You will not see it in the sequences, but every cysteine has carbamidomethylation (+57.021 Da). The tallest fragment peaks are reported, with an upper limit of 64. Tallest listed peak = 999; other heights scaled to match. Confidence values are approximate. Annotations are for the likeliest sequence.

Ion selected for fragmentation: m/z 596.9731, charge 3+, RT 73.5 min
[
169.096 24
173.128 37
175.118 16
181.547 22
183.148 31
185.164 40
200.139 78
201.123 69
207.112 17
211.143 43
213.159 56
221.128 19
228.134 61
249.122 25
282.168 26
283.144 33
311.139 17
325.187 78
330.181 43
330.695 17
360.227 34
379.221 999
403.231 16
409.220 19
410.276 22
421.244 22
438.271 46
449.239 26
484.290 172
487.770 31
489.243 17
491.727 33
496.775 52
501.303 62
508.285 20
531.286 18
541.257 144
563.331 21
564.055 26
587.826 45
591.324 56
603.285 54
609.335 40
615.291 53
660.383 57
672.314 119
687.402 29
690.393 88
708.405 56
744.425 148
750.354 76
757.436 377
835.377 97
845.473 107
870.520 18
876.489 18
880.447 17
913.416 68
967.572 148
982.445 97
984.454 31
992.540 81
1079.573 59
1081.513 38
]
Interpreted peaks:
* 175.118 = y1
* 489.243 = y4
* 603.285 = y5
* 750.354 = y6
* 913.416 = y7
* 984.454 = y8
* 1081.513 = y9
* 541.257 = y9²⁺
* 409.220 = b4
* 508.285 = b5
* 609.335 = b6
* 708.405 = b7
* 403.231 = b8²⁺
* 876.489 = b9
* 591.324 = b6-H2O
* 690.393 = b7-H2O
Rank 1: THAVVTVPAYFNDAQR
Match probability: 99%
Modifications: none
Molecular formula: C80H121N23O24
Intensity explained: 17%
Backbone bonds with an ion: 10 of 15
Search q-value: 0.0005
Neutral mass: 1787.897 Da
Peptide ends: one end was not made by the enzyme

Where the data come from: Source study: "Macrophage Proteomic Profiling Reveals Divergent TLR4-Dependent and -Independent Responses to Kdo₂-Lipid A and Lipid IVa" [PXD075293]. The sample was taken from Mus musculus. Recorded for this sample: strain: immortalized bone-marrow-derived macrophages (iBMDM); material: cells; genotype: wild type; treatment: Pam3CSK4 priming then transfected Kdo2-lipid A (double stimulation); time: 6 h priming then 24 h transfection. Proteins were digested with trypsin. Tandem mass spectra were obtained on LTQ Orbitrap Elite by means of HCD fragmentation.